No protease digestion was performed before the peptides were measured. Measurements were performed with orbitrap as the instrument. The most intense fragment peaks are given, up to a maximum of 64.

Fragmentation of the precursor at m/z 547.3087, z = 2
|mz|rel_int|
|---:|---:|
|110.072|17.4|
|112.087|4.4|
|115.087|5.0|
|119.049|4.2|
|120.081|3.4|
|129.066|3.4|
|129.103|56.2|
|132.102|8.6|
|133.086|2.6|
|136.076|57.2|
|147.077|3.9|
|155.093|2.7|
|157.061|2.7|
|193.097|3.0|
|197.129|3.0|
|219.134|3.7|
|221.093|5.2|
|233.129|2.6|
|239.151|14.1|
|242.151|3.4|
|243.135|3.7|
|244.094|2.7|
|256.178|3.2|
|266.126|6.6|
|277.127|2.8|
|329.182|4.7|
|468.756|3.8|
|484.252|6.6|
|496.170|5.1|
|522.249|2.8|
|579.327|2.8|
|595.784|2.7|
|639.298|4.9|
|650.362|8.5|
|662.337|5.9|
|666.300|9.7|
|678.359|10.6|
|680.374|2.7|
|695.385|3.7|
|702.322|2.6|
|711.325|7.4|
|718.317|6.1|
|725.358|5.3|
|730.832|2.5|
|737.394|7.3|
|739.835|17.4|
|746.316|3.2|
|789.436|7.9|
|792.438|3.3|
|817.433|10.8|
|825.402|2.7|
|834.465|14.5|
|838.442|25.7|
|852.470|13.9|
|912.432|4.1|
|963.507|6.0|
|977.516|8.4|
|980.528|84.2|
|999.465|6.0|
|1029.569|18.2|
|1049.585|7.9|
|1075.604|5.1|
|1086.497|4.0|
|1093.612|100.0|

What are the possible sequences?
VRTGTYRQL
Estimated confidence: firm

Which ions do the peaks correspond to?
112.087 immonium R-NH3 | 132.102 y1 | 136.076 immonium Y | 239.151 b2-NH3 | 242.151 y2-H2O | 243.135 y2-NH3 | 256.178 b2 | 579.327 y4 | 650.362 a6 | 678.359 b6 | 680.374 y5 | 737.394 y6 | 817.433 b7-NH3 | 834.465 b7 | 838.442 y7 | 977.516 y8-NH3 | 1093.612 precursor